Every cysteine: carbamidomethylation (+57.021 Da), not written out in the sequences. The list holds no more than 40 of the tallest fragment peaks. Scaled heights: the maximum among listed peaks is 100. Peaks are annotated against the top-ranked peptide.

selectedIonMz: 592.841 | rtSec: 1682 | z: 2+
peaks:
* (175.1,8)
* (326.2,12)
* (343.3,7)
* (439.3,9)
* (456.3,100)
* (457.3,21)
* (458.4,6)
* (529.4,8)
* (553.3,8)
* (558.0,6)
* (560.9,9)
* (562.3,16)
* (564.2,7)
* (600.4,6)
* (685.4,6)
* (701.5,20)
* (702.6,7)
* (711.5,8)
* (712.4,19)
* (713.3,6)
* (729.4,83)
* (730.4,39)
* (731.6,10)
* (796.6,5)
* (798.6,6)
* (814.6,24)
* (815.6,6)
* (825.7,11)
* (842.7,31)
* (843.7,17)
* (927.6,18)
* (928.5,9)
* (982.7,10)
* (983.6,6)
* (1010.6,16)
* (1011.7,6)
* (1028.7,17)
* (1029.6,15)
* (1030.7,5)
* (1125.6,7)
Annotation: y1+ at 175.1, y3-NH3+ at 326.2, y4-NH3+ at 439.3, y4+ at 456.3, y4+ isotope at 457.3, b5+ at 529.4, b6+ at 600.4, a7+ at 701.5, b7-H2O+ at 711.5, b7-NH3+ at 712.4, b7-NH3+ isotope at 713.3, b7+ at 729.4, b7+ isotope at 730.4, y8-H2O+ at 796.6, y8+ at 814.6, y8+ isotope at 815.6, b8-NH3+ at 825.7, b8+ at 842.7, b8+ isotope at 843.7, y9+ at 927.6, y9+ isotope at 928.5, a10+ at 982.7, b10+ at 1010.6, y10+ at 1028.7
Top hit: RTLSAAELPAR
Conf.: 0.99
Not ruled out: none in contention
Elemental formula: C50H89N17O16 | Explained intensity: 80% | Cleavages seen: 8 of 10 | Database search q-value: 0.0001 | Protein's organism: Gallus gallus | Precursor neutral mass: 1183.667 Da | Stretches of unproven order: S4-A5, P9-A10

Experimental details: The sample was taken from Gallus gallus. Experimental condition: material: spermatozoa. Proteolytic enzyme: trypsin. Measured on LTQ Orbitrap Velos. Fragment masses are of low resolution, good to about 0.5 m/z.